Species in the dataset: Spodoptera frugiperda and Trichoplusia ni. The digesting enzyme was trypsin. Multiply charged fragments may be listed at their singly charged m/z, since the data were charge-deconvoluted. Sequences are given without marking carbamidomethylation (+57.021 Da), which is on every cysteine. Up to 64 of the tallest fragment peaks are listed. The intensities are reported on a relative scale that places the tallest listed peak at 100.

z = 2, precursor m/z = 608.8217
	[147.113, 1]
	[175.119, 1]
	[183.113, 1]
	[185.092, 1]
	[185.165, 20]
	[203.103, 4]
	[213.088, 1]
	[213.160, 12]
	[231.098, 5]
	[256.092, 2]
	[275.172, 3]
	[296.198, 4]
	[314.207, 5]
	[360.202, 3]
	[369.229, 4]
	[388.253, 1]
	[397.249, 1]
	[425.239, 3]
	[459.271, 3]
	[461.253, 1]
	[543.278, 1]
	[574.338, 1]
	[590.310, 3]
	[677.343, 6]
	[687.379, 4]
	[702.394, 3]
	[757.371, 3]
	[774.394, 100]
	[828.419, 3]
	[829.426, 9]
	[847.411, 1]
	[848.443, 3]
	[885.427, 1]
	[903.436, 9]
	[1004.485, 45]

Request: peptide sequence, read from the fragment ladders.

The precursor appears at m/z 608.8217 with charge 2+; its neutral mass is 1215.629 Da.

y-ion ladder, read starting at the C-terminus, from H2O plus a proton (19.018):
y1 175.119: +156.101 = R
y3 360.202: +185.083 = a gap consistent with A + N, or G + Q
y4 459.271: +99.069 = V
y5 590.310: +131.039 = M
y6 677.343: +87.033 = S
y7 774.394: +97.051 = P
y8 903.436: +129.042 = E
y9 1004.485: +101.049 = T
How far from the last y ion to MH+? 212.15 = a gap consistent with L/I + V

b ions read from the N-terminal end; the starting point is a proton (1.007):
b2 213.160: +212.153 = a gap consistent with L/I + V
b3 314.207: +101.047 = T

From these steps alone: [gap 212.153]TEPSMV[gap 185.083]R.

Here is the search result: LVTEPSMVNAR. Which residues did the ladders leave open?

212.153: LV, 212.152 by calculation
185.083: NA, 185.080 by calculation
Calculated mass 1215.628 Da; observed 1215.629 Da.

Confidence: confident
Peak assignments: 774.394 is y7; 1004.485 is y9; 185.165 is a2; 213.160 is b2; 903.436 is y8; 677.343 is y6; 231.098 is TE internal; 314.207 is b3; 296.198 is b3-18; 203.103 is TE-28 internal; 590.310 is y5; 757.371 is y7-17; 425.239 is b4-18; 459.271 is y4; 360.202 is y3; 185.092 is PS internal; 175.119 is y1; 885.427 is y8-18; 213.088 is TE-18 internal; 543.278 is y10-18^2